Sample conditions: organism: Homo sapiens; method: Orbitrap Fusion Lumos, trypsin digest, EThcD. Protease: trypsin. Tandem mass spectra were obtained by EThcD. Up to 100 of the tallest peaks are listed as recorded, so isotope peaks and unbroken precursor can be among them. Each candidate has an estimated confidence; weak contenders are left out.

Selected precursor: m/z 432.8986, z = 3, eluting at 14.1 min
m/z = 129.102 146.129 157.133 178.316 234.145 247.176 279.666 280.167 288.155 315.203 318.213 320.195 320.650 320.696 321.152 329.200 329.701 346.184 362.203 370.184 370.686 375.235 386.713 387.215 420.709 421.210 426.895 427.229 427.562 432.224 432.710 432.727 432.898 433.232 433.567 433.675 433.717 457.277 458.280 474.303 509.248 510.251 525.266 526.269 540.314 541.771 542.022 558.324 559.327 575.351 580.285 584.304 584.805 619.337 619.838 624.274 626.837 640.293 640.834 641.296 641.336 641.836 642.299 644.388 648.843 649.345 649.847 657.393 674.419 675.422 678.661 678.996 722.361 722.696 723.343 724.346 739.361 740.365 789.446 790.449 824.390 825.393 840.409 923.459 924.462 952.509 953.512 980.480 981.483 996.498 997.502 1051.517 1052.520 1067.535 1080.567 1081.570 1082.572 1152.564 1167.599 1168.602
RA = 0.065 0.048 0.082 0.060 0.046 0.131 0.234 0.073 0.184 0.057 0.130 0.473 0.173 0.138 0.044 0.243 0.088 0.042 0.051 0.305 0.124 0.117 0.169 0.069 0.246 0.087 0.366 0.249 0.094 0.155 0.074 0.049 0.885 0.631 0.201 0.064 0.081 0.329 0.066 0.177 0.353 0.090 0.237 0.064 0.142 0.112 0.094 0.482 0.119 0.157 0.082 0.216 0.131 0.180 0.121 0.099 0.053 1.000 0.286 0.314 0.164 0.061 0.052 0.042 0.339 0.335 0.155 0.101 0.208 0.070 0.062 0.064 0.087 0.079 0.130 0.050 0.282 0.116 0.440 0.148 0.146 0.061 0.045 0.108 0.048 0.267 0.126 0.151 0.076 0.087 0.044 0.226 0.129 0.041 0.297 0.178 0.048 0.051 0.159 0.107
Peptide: KTAGVTVDYQSK
Confidence: 99%
Modifications: none | Elemental formula: C56H93N15O20 | Error: +1.4 ppm | Bonds covered: 11 of 11 | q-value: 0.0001 | Measured neutral mass: 1295.674 Da
Ions assigned:
129.102	y1-H2O
146.129	c1
234.145	y2
247.176	c2
279.666	b6 2+
280.167	b6 2+ M+1
318.213	c3
320.195	b7-H2O 2+
320.650	y5 2+
320.696	b7-H2O 2+ M+1
321.152	y5 2+ M+1
329.200	b7 2+
329.701	b7 2+ M+1
346.184	z3
362.203	y3
370.184	y6 2+
370.686	y6 2+ M+1
375.235	c4
386.713	b8 2+
387.215	b8 2+ M+1
420.709	y7 2+
421.210	y7 2+ M+1
426.895	precursor-H2O 3+
427.229	precursor-H2O 3+ M+1
427.562	precursor-H2O 3+ M+2
432.898	precursor 3+
433.232	precursor 3+ M+1
433.567	precursor 3+ M+2
457.277	b5
458.280	b5 M+1
474.303	c5
509.248	z4
510.251	z4 M+1
525.266	y4
526.269	y4 M+1
540.314	b6-H2O
558.324	b6
559.327	b6 M+1
575.351	c6
584.304	c11 2+
584.805	c11 2+ M+1
640.293	y5
641.296	y5 M+1
642.299	y5 M+2
648.843	precursor 2+
649.345	precursor 2+ M+1
649.847	precursor 2+ M+2
657.393	b7
674.419	c7
675.422	c7 M+1
723.343	z6
724.346	z6+H
739.361	y6
740.365	y6 M+1
789.446	c8
790.449	c8 M+1
824.390	z7
825.393	z7+H
840.409	y7
923.459	z8
924.462	z8+H
952.509	c9
953.512	c9 M+1
980.480	z9
981.483	z9+H
996.498	y9
997.502	y9 M+1
1051.517	z10
1052.520	z10+H
1067.535	y10
1080.567	c10
1081.570	c10 M+1
1082.572	c10 M+2
1152.564	z11
1167.599	c11
1168.602	c11 M+1